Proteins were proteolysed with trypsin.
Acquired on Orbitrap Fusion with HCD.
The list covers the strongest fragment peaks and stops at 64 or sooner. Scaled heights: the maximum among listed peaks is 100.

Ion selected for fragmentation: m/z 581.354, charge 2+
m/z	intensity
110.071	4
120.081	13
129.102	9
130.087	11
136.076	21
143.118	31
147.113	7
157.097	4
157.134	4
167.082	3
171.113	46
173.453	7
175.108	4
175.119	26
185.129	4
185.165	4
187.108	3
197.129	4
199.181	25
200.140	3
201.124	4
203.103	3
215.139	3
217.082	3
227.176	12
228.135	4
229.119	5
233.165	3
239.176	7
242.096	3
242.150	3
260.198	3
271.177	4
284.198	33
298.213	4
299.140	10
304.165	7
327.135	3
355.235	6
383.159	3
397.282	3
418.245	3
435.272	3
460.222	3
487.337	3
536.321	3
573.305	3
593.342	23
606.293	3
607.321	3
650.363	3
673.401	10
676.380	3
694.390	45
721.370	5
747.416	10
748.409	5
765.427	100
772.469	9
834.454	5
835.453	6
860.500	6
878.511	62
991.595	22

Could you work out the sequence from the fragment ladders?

Converting the precursor at m/z 581.354 (2+) to neutral mass gives 1160.693 Da.

y fragments, read from the C-terminus, starting with one water and one proton (19.018):
y1 175.119: +156.101 = R
y3 435.272: +260.153 = a gap (could be F + L/I, in either order)
y4 536.321: +101.049 = T
y5 593.342: +57.021 = G
y6 694.390: +101.048 = T
y7 765.427: +71.037 = A
y8 878.511: +113.084 = L/I
y9 991.595: +113.084 = L/I
Remaining mass between the last y ion and MH+: 170.11 = a gap (could be A + V, or G + L/I, in either order)

b series read N-terminus first; origin at a proton (1.007):
b2 171.113: +170.106 = a gap (could be A + V, or G + L/I, in either order)
b3 284.198: +113.085 = L/I
b4 397.282: +113.084 = L/I

These steps get as far as [170.106 Da]LLATGT[260.153 Da]R, leaving the gaps open. L is written for L/I.

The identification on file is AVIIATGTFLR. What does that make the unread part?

AV weighs 170.106, for the gap of 170.106.
FL weighs 260.152, for the gap of 260.153.
Its calculated mass is 1160.692 Da, and the precursor gives 1160.693.

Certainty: 99%
Assignments:
y7: 765.43
y8: 878.51
b2: 171.11
y6: 694.39
b3: 284.20
a2: 143.12
y1: 175.12
internal II-CO: 199.18
y5: 593.34
y9: 991.60
imm. F: 120.08
internal II: 227.18
y7-H2O: 747.42
y8-H2O: 860.50
y2-NH3: 271.18
internal IA: 185.13
internal IIA: 298.21
internal IA-CO: 157.13
b4: 397.28
y3-NH3: 418.25
y4: 536.32
y3: 435.27
y6-H2O: 676.38